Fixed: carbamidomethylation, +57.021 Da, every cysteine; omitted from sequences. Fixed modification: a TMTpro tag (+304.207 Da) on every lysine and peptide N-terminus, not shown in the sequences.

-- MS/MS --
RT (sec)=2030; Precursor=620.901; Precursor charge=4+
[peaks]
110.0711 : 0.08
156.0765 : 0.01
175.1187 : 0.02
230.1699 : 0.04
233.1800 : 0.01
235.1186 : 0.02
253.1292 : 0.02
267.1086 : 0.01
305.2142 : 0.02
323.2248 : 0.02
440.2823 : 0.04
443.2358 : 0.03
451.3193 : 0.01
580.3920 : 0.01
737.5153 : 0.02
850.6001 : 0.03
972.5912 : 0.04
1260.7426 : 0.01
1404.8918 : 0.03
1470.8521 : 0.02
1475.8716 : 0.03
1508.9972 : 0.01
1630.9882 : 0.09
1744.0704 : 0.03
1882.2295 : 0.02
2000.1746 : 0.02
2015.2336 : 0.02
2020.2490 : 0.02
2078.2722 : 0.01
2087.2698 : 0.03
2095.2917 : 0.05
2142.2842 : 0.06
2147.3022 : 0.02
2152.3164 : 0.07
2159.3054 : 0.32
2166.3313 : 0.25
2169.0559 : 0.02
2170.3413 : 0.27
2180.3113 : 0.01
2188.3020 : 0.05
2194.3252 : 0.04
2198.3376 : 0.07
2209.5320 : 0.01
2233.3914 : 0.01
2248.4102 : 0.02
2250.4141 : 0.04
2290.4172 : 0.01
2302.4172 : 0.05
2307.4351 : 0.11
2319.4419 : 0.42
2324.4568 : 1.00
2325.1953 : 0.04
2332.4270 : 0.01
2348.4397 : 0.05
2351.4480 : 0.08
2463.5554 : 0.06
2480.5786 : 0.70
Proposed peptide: KLPEKPKPNGR
P(correct): 0.90
Modifications: only the fixed ones
Elemental formula: C88[13C]28H198N22[15N]8O27
Bond coverage: 6 of 10
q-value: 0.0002
Source protein: Protein LYRIC (Mtdh, Q9Z1W6)
Organism: Rattus norvegicus
Neutral mass: 2479.575 Da
Order taken from the database: P3-E4, P6-K7, P8-G10
Fragment assignments: y1 175.12, whole tag 305.21, y4 443.24, b1 737.52, b2 850.60, y6 972.59, y7 1404.89, b5 1509.00, y9 1630.99, y10 1744.07, p 2480.58

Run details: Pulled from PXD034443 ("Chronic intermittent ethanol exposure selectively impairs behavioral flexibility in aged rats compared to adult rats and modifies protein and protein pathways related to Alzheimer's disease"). Source organism: Rattus norvegicus. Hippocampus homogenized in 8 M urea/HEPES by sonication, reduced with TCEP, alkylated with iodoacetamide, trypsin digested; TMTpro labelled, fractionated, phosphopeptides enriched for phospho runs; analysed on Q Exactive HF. Experimental condition: material: hippocampus; time: young adult (8 weeks old at start); tmt mix: ethanol gavage and water gavage rats; fraction: 24. Proteins were digested with trypsin. Data were collected on Q Exactive HF.